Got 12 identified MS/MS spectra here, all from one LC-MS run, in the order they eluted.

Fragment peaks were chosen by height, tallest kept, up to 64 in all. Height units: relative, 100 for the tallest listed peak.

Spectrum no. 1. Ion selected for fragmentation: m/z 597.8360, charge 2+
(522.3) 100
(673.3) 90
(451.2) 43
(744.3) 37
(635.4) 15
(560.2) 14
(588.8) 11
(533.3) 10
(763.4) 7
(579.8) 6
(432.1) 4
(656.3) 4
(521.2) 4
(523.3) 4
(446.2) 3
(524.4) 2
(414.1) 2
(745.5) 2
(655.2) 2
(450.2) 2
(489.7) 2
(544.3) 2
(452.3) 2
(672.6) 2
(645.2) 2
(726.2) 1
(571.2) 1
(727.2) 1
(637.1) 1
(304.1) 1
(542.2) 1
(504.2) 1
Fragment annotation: 451.2 is y1 | 522.3 is y2 | 635.4 is y3 | 763.4 is y4 | 446.2 is y5^2+ | 489.7 is y6^2+ | 533.3 is y7^2+ | 304.1 is b3 | 432.1 is b4 | 560.2 is b5 | 673.3 is b6 | 744.3 is b7 | 745.5 is y4-H2O | 414.1 is b4-H2O | 655.2 is b6-H2O | 656.3 is b6-NH3 | 588.8 is parent-H2O^2+ | 452.3 is y1 iso1 | 523.3 is y2 iso1
Candidate sequences:
1. (+42.01)-SSSQQIAK(+304.21) - 99%
Monoisotopic mass: 1193.6559 Da
Precursor mass error: +1.3 ppm
Stretches of unproven order: none

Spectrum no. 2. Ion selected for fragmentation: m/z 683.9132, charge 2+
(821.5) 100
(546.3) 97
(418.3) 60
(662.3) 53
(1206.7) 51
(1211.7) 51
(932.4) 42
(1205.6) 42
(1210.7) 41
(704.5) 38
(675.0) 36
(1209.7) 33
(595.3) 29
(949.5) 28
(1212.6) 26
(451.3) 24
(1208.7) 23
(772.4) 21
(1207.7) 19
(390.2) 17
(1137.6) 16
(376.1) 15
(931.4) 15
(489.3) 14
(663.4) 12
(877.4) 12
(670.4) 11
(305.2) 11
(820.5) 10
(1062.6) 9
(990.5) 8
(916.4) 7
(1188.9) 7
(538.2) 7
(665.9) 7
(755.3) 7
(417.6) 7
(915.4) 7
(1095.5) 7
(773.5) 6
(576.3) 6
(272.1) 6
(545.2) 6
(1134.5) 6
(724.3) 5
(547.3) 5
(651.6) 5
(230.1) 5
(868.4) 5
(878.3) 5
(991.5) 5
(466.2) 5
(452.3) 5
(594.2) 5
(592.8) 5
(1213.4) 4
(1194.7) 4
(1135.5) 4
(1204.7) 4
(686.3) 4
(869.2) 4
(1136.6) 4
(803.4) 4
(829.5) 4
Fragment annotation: 451.3 is y1 | 538.2 is y2 | 595.3 is y3 | 724.3 is y4 | 821.5 is y5 | 949.5 is y6 | 418.3 is b1 | 546.3 is b2 | 772.4 is b4 | 829.5 is b5 | 916.4 is b6 | 803.4 is y5-H2O | 932.4 is y6-NH3 | 390.2 is a1 | 675.0 is parent-H2O^2+ | 452.3 is y1 iso1 | 547.3 is b2 iso1 | 773.5 is b4 iso1
Candidate sequences:
1. (+304.21)-IQPEGSK(+304.21) - 99%
Monoisotopic mass: 1365.8077 Da
Precursor mass error: +3.0 ppm
Stretches of unproven order: none

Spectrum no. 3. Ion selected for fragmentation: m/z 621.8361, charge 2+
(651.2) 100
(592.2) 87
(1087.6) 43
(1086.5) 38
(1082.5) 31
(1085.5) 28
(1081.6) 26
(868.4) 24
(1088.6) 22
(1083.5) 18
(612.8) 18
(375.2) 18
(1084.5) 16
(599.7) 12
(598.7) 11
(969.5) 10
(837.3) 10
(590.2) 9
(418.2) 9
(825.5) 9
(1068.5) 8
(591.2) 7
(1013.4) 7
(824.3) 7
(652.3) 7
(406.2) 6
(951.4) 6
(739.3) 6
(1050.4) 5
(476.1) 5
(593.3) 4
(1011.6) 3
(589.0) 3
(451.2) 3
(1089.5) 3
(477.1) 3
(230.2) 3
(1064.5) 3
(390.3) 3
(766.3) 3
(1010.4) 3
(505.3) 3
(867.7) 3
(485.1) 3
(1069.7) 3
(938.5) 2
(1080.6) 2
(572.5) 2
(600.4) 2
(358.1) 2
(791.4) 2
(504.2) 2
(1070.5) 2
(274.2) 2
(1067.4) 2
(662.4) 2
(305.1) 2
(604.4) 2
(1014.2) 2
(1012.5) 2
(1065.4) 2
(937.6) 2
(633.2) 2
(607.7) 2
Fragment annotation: 274.2 is y2 | 375.2 is y3 | 504.2 is y4 | 651.2 is y5 | 766.3 is y6 | 837.3 is y7 | 406.2 is b1 | 592.2 is b3 | 739.3 is b4 | 868.4 is b5 | 969.5 is b6 | 1068.5 is b7 | 358.1 is y3-NH3 | 951.4 is b6-H2O | 1050.4 is b7-H2O | 612.8 is parent-H2O^2+ | 593.3 is b3 iso1 | 652.3 is y5 iso1 | 1069.7 is b7 iso1
Candidate sequences:
1. (+304.21)-TADFETVR - 99%
Monoisotopic mass: 1241.6559 Da
Precursor mass error: +1.4 ppm
Stretches of unproven order: none

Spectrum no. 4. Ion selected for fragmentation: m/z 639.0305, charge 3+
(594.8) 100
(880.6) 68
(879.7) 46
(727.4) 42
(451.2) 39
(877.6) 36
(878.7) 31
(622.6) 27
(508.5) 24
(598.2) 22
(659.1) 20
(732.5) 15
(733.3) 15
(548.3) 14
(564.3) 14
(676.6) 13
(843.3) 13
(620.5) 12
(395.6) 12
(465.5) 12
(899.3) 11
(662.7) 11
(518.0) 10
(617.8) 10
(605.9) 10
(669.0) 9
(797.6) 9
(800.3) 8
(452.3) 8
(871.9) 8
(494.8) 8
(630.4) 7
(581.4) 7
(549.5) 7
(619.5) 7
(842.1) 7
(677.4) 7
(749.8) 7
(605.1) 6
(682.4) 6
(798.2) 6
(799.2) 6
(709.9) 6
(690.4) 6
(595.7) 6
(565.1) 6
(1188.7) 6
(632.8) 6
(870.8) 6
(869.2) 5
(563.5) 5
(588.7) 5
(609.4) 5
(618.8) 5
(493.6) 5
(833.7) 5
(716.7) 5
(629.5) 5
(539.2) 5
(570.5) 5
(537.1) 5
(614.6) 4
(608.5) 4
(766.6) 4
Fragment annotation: 451.2 is y1 | 598.2 is y2 | 727.4 is y3 | 899.3 is y5 | 563.5 is y7^2+ | 395.6 is b4^2+ | 1188.7 is b8 | 594.8 is b8^2+ | 659.1 is b9^2+ | 733.3 is b10^2+
Candidate sequences:
1. (+304.21)-REAEILGDEFK(+304.21) - 99%
Monoisotopic mass: 1914.0672 Da
Precursor mass error: +1.3 ppm
Stretches of unproven order: R1-E4, G7-D8

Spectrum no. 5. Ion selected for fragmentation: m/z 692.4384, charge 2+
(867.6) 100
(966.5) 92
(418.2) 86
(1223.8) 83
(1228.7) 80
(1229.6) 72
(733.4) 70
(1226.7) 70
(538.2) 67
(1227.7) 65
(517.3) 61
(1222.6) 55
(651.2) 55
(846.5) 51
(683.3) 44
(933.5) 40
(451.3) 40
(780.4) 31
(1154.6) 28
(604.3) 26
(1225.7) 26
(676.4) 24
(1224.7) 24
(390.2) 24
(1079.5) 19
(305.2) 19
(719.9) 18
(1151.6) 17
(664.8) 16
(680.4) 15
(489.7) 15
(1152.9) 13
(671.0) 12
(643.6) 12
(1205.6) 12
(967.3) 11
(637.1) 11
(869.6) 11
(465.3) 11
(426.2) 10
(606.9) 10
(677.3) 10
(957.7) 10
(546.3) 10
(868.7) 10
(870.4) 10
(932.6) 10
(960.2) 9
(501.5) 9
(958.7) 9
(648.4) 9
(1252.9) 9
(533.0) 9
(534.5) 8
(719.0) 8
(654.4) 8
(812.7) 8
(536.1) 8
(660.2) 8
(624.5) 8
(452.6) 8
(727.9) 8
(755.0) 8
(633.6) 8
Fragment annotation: 451.3 is y1 | 538.2 is y2 | 651.2 is y3 | 780.4 is y4 | 867.6 is y5 | 966.5 is y6 | 418.2 is b1 | 517.3 is b2 | 604.3 is b3 | 733.4 is b4 | 846.5 is b5 | 933.5 is b6 | 633.6 is y3-H2O | 390.2 is a1 | 683.3 is parent-H2O^2+ | 868.7 is y5 iso1
Candidate sequences:
1. (+304.21)-LVSELSK(+304.21) - 99%
Monoisotopic mass: 1382.8594 Da
Precursor mass error: +2.0 ppm
Stretches of unproven order: none

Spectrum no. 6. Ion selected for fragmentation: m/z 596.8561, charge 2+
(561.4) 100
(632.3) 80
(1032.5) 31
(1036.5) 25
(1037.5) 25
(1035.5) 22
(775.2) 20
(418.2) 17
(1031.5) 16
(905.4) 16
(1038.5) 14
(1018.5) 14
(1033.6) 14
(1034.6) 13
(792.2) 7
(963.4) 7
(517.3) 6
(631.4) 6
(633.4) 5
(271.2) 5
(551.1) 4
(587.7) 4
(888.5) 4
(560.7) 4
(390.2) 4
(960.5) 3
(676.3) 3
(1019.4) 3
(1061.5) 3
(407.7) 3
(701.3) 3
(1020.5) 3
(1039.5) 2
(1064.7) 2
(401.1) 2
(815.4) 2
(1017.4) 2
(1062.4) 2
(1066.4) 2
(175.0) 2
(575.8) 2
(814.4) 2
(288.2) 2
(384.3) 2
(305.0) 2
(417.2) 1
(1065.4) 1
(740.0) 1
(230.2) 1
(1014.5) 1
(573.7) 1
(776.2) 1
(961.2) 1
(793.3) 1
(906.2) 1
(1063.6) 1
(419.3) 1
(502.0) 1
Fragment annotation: 175.0 is y1 | 288.2 is y2 | 401.1 is y3 | 561.4 is y4 | 676.3 is y5 | 775.2 is y6 | 418.2 is b1 | 517.3 is b2 | 632.3 is b3 | 905.4 is b5 | 1018.5 is b6 | 271.2 is y2-NH3 | 390.2 is a1 | 587.7 is parent-H2O^2+ | 419.3 is b1 iso1 | 633.4 is b3 iso1 | 776.2 is y6 iso1 | 1019.4 is b6 iso1
Candidate sequences:
1. (+304.21)-IVDC(+57.02)IIR - 99%
Monoisotopic mass: 1191.6952 Da
Precursor mass error: +2.0 ppm
Stretches of unproven order: none

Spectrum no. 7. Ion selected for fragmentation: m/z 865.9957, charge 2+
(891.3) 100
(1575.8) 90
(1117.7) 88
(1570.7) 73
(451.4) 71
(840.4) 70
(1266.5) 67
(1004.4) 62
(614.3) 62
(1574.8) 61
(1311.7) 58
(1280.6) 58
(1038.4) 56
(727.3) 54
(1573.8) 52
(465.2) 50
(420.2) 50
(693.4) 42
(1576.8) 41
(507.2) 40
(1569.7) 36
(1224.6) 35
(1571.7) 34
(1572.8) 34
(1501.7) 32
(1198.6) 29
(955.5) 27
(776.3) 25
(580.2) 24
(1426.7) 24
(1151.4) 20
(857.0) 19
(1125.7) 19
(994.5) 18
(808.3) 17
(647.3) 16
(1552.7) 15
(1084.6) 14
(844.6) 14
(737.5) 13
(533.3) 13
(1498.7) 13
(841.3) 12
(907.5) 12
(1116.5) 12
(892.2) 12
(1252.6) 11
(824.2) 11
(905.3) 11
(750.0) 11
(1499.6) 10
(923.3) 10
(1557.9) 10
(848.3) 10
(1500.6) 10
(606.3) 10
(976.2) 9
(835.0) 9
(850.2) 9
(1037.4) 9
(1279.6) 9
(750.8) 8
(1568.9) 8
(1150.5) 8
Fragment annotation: 451.4 is y1 | 614.3 is y2 | 727.3 is y3 | 840.4 is y4 | 955.5 is y5 | 1084.6 is y6 | 1198.6 is y7 | 1311.7 is y8 | 420.2 is b1 | 533.3 is b2 | 647.3 is b3 | 776.3 is b4 | 891.3 is b5 | 1004.4 is b6 | 1280.6 is b8 | 1252.6 is a8 | 857.0 is parent-H2O^2+ | 841.3 is y4 iso1 | 892.2 is b5 iso1
Candidate sequences:
1. (+304.21)-DINEDILYK(+304.21) - 99%
Monoisotopic mass: 1729.9712 Da
Precursor mass error: +3.3 ppm
Stretches of unproven order: none

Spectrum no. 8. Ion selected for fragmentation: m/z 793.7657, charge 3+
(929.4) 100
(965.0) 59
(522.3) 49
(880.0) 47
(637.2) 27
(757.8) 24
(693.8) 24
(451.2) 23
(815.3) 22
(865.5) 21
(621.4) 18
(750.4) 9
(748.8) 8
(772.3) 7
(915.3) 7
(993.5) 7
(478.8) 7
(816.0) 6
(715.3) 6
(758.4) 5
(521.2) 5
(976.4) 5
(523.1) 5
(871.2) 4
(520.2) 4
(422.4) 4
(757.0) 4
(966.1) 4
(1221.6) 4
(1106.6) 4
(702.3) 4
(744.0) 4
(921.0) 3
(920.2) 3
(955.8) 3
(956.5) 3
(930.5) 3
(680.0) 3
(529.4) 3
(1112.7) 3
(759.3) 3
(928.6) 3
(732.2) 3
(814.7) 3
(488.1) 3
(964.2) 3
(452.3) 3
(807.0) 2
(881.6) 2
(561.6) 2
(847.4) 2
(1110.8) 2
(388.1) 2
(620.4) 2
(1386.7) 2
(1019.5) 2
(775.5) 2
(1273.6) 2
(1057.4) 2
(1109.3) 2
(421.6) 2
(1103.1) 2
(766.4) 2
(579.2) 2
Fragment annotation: 451.2 is y1 | 522.3 is y2 | 621.4 is y3 | 750.4 is y4 | 865.5 is y5 | 993.5 is y6 | 1106.6 is y7 | 1221.6 is y8 | 715.3 is b3 | 956.5 is b5 | 478.8 is b5^2+ | 1057.4 is b6 | 1273.6 is b8 | 637.2 is b8^2+ | 1386.7 is b9 | 693.8 is b9^2+ | 757.8 is b10^2+ | 880.0 is b12^2+ | 929.4 is b13^2+ | 965.0 is b14^2+ | 847.4 is y5-H2O | 748.8 is b10-H2O^2+ | 815.3 is b11^2+ or a4 | 452.3 is y1 iso1 | 523.1 is y2 iso1
Candidate sequences:
1. (+304.21)-C(+57.02)IHQLTTDLQDEVAK(+304.21) - 99%
Monoisotopic mass: 2378.2725 Da
Precursor mass error: +1.2 ppm
Stretches of unproven order: C1-H3, Q4-L5

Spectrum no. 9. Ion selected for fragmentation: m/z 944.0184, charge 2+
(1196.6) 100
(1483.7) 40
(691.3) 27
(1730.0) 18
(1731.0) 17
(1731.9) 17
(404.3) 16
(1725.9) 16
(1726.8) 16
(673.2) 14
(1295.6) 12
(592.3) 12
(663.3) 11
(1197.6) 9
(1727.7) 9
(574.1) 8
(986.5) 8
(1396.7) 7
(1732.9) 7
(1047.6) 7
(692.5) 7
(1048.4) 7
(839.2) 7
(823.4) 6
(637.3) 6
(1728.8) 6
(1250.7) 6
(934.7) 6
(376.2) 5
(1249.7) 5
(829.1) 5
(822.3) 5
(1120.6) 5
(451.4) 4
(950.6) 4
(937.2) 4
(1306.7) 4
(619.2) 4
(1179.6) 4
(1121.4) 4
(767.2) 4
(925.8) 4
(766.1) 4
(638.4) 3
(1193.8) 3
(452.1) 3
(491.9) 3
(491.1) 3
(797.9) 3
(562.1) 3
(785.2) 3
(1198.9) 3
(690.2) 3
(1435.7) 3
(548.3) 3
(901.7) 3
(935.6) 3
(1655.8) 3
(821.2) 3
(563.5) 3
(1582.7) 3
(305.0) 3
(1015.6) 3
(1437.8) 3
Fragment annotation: 986.5 is y8 | 1196.6 is y10 | 1295.6 is y11 | 1396.7 is y12 | 1483.7 is y13 | 404.3 is b1 | 491.1 is b2 | 592.3 is b3 | 691.3 is b4 | 901.7 is b6 | 1015.6 is b7 | 1437.8 is b11 | 1179.6 is y10-NH3 | 376.2 is a1 | 663.3 is a4 | 692.5 is b4 iso1 | 1197.6 is y10 iso1
Candidate sequences:
1. (+304.21)-VSTVPINSTSFQFR - 99%
Monoisotopic mass: 1886.0205 Da
Precursor mass error: +0.9 ppm
Stretches of unproven order: P5-I6, S8-F11, Q12-R14

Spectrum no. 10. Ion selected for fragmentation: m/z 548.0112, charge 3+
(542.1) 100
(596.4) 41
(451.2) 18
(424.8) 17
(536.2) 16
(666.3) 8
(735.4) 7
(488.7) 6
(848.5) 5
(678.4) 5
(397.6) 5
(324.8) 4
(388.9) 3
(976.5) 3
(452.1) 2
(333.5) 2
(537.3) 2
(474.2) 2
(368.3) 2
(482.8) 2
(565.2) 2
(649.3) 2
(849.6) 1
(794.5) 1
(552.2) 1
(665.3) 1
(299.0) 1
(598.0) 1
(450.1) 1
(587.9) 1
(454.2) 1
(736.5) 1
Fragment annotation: 451.2 is y1 | 666.3 is y3 | 333.5 is y3^2+ | 397.6 is y4^2+ | 565.2 is b2 | 678.4 is b3 | 735.4 is b4 | 368.3 is b4^2+ | 848.5 is b5 | 424.8 is b5^2+ | 976.5 is b6 | 488.7 is b6^2+ | 388.9 is y4-H2O^2+ | 596.4 is b8^2+ or y8^2+ | 542.1 is parent-H2O^3+ | 736.5 is b4 iso1 | 849.6 is b5 iso1
Candidate sequences:
1. (+304.21)-FIIGLQNTK(+304.21) - 99%
Monoisotopic mass: 1641.0075 Da
Precursor mass error: +2.6 ppm
Stretches of unproven order: F1-I2, N7-T8

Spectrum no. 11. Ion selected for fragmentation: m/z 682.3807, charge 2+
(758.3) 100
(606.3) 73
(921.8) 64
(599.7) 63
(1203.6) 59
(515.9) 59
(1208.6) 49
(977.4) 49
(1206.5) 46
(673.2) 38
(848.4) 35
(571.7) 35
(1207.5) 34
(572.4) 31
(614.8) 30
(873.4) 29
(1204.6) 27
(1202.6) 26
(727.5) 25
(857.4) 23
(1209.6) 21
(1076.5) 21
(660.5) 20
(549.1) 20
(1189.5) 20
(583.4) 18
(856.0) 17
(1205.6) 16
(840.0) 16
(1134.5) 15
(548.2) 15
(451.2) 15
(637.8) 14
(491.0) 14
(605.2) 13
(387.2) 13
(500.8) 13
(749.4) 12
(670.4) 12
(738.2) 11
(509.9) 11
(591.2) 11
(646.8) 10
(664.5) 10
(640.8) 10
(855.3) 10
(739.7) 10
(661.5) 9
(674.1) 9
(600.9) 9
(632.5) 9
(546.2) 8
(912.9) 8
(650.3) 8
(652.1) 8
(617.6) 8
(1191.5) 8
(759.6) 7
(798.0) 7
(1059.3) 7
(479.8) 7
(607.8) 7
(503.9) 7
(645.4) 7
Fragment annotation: 387.2 is y3 | 645.4 is y5 | 758.3 is y6 | 873.4 is y7 | 606.3 is b2 | 848.4 is b4 | 977.4 is b5 | 1076.5 is b6 | 1189.5 is b7 | 673.2 is parent-H2O^2+
Candidate sequences:
1. (+304.21)-WDIEEVIR - 99%
Monoisotopic mass: 1362.7450 Da
Precursor mass error: +1.3 ppm
Stretches of unproven order: none

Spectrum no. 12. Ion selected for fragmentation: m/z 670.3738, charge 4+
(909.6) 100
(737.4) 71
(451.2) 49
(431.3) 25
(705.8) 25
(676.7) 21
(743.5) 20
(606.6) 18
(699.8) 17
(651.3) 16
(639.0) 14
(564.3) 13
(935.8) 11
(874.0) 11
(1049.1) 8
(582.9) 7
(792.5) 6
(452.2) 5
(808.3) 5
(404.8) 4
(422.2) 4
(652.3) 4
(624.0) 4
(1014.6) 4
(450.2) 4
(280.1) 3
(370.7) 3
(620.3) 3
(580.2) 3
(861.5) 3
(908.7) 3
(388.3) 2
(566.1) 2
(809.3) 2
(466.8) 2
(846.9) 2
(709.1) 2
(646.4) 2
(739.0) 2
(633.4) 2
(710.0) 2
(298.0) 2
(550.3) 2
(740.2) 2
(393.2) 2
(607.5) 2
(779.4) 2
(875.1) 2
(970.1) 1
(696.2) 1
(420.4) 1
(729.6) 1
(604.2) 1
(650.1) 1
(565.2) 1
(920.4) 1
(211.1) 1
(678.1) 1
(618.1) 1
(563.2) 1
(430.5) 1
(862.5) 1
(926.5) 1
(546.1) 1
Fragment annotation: 451.2 is y1 | 564.3 is y2 | 651.3 is y3 | 861.5 is y5 | 431.3 is y5^2+ | 466.8 is y6^2+ | 792.5 is b11^2+ | 874.0 is b12^2+ | 909.6 is b13^2+ | 1014.6 is b15^2+ | 1049.1 is b16-H2O^2+ | 452.2 is y1 iso1 | 565.2 is y2 iso1 | 652.3 is y3 iso1 | 862.5 is y5 iso1
Candidate sequences:
1. (+304.21)-DELLHVQDTPMYAPISLK(+304.21) - 90%
Monoisotopic mass: 2677.4610 Da
Precursor mass error: +1.9 ppm
Stretches of unproven order: D1-M11, P14-I15

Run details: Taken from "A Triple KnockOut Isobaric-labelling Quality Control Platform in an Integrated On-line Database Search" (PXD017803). This sample is of Saccharomyces cerevisiae origin. The study presents a quality control platform for isobaric-tag (TMTpro) quantification built on a Triple Knock-Out yeast digest standard, in which knockout channels reveal ratio compression from ion interference. Labelled standard digests are acquired with different acquisition methods to compare interference and instrument performance. Yeast digests labelled with TMTpro following the SL-TMT protocol; analysed on Orbitrap Fusion/Fusion Lumos by real-time search SPS-MS3 or high-resolution MS2. Peptides were generated by digestion with trypsin. The data were collected using CID fragmentation. Expect fragment mass errors of up to 0.5 m/z.